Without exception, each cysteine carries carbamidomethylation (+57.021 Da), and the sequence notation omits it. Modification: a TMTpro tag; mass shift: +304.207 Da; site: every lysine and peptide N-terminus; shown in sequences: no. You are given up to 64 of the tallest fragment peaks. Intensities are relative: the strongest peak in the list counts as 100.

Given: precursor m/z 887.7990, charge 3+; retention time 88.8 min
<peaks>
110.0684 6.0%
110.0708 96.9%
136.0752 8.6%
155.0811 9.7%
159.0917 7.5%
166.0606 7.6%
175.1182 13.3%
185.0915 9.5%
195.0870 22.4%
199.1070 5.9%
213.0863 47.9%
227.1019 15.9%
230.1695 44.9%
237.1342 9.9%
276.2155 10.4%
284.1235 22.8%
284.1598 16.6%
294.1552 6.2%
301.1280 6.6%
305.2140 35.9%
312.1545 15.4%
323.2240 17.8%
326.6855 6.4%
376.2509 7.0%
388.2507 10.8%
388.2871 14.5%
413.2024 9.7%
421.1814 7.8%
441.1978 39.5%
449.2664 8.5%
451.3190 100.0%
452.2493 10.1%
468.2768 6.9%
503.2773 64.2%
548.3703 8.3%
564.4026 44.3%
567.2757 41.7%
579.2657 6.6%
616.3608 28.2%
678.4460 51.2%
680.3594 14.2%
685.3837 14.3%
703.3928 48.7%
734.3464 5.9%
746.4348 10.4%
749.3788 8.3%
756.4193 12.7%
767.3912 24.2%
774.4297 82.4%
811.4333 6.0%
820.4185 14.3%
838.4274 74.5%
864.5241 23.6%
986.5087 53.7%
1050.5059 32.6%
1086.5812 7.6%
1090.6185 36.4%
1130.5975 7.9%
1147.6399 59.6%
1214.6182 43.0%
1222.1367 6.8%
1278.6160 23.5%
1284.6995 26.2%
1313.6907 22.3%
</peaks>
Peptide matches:
* M[Oxidation]DISAPDVEVHGPEWNLK (prob. 99%)
Precursor mass error: -0.5 ppm
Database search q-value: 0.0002
Protein match: AHNAK nucleoprotein (Ahnak, E9Q616)
Location: 616-633
Organism: Mus musculus
Precursor neutral mass: 2660.375 Da
Residues whose order the peaks leave open: P6-D7, V8-E9, P13-E14
Fragment annotation: 110.0708 [Imm-H]; 155.0811 [internal GP]; 159.0917 [Imm-W]; 185.0915 [internal PD-CO]; 195.0870 [internal HG]; 199.1070 [internal PE-CO]; 213.0863 [internal PD]; 227.1019 [internal PE]; 237.1342 [internal VH]; 284.1235 [internal APD]; 294.1552 [internal VHG]; 301.1280 [internal WN]; 305.2140 [intact tag]; 312.1545 [internal PDV]; 421.1814 [internal HGPE]; 441.1978 [internal PDVE]; 451.3190 [y1]; 452.2493 [b1]; 503.2773 [b2-CH4SO]; 564.4026 [y2]; 567.2757 [b2]; 616.3608 [b3-CH4SO]; 678.4460 [y3]; 680.3594 [b3]; 703.3928 [b4-CH4SO]; 749.3788 [b4-H2O]; 767.3912 [b4]; 774.4297 [b5-CH4SO]; 820.4185 [b5-H2O]; 838.4274 [b5]; 864.5241 [y4]; 986.5087 [b7-CH4SO]; 1050.5059 [b7]; 1090.6185 [y6]; 1147.6399 [y7]; 1214.6182 [b9-CH4SO]; 1278.6160 [b9]; 1284.6995 [y8]; 1313.6907 [b10-CH4SO]

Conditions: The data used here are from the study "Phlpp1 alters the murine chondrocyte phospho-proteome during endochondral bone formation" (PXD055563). Material from Mus musculus was analysed. Conditions of this sample: material: chondrocytes; extract: total protein (unenriched); fraction: 10. Cleaved with trypsin. Spectrometer: Orbitrap Fusion Lumos.